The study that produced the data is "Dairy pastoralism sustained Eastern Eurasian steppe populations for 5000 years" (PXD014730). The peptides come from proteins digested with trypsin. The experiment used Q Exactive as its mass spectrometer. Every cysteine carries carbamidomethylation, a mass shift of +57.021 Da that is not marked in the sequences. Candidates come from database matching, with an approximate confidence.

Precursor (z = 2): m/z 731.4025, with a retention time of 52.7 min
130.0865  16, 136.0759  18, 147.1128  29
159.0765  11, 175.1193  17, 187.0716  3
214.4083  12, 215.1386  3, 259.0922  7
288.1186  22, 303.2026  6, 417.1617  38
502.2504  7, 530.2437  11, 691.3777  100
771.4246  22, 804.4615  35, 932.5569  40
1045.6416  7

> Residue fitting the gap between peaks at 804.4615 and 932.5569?
Delta = 128.0954; match: lysine (K) (residue mass 128.0950).

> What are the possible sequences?
TGEEIKIPAGYGVK 99%

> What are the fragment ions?
130.09: y1-NH3; 136.08: immonium Y; 147.11: y1; 159.08: b2; 187.07: GE internal; 259.09: EE internal; 288.12: b3; 303.20: y3; 417.16: b4; 502.25: a5; 530.24: b5; 691.38: y7; 771.42: b7; 804.46: y8; 932.56: y9; 1045.64: y10

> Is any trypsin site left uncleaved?
1, C-terminal to K6.